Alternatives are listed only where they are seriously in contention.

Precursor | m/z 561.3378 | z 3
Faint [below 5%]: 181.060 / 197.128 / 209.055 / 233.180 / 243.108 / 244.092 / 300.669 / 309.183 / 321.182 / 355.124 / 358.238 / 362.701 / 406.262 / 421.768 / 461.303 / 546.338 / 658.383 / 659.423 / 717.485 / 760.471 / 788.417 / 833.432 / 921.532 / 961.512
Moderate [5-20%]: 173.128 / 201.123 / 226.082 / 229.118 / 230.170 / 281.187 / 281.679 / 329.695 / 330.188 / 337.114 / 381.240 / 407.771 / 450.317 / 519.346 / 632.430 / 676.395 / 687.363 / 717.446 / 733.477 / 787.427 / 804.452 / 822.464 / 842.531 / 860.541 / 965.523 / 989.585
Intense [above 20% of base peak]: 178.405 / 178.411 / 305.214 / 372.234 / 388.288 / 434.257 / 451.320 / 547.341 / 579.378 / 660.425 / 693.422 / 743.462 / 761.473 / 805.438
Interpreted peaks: y1 at 451.320 | y2 at 579.378 | y3 at 693.422 | y4 at 822.464 | y5 at 921.532 | b1 at 434.257 | b2 at 547.341 | b3 at 660.425 | b4 at 761.473 | b5 at 860.541 | b6 at 989.585 | y2-NH3^2 at 281.679 | y3-NH3 at 676.395 | y4-H2O at 804.452 | y4-NH3 at 805.438 | b4-H2O at 743.462 | b5-H2O at 842.531 | a1 at 406.262 | a2 at 519.346 | a3 at 632.430 | a4 at 733.477 | TV-CO internal at 173.128 | TV internal at 201.123 | EN-H2O internal at 226.082 | VE internal at 229.118 | NQ internal at 243.108 | EN internal at 244.092 | intact tag at 305.214
Candidate sequences: {"(tmtpro)-ELLTVENQK(tmtpro)": "99%"}
Molecular formula: C62[13C]14H130N14[15N]4O23
Calculated monoisotopic mass: 1680.9907 Da
Mass error: +0.5 ppm
Bonds covered: 8 of 8
Source protein: CAP-Gly domain-containing linker protein 1 (CLIP1, P30622)
Protein positions: 1142-1150
Taxon: Homo sapiens
Order not fixed by the main ion series: none

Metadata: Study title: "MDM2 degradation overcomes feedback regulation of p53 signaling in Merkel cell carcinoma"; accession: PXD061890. Sample source (organism): Homo sapiens. Digestion was done with trypsin. Fragmentation: HCD; instrument: Orbitrap Fusion Lumos.